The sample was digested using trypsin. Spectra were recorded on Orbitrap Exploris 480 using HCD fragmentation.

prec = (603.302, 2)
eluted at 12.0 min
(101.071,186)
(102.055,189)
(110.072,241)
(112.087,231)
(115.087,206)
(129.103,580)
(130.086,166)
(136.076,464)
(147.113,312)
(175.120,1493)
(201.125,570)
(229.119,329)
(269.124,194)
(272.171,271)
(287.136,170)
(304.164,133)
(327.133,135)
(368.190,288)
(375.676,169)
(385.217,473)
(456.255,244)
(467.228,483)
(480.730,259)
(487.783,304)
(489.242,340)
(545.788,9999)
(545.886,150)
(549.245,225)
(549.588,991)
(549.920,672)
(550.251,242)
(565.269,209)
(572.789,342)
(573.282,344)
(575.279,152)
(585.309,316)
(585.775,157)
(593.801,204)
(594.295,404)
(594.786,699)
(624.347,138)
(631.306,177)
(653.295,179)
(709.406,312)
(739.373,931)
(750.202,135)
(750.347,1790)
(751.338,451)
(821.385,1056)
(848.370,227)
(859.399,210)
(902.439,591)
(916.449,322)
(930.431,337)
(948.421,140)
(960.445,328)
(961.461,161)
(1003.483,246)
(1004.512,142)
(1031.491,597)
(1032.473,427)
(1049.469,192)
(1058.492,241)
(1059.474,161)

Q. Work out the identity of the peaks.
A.
102.055	E immonium
112.087	R-NH3 immonium
136.076	Y immonium
175.120	y1
201.125	a2
229.119	b2
287.136	y2-NH3
304.164	y2
368.190	b3-NH3
375.676	y6^2
385.217	b3
456.255	b4
467.228	y3
480.730	y8-NH3^2
489.242	y8^2
545.788	y9^2
594.295	parent-H2O^2
594.786	parent-NH3^2
653.295	y5
739.373	b7
750.347	y6
821.385	y7
902.439	b8
960.445	y8-NH3
1003.483	a9
1031.491	b9

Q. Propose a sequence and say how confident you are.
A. {"DLRAPGEYER": "99%"}

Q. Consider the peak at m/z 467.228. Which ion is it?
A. m/z 467.228 is assigned as y3, that is, the last 3 residues (YER), charge 1+.

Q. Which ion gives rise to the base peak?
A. m/z 545.788 is identified as y9^2, representing the last 9 residues (LRAPGEYER), charge 2+.

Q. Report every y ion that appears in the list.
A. y1, y2, y3, y5, y6, y7, y8 and y9.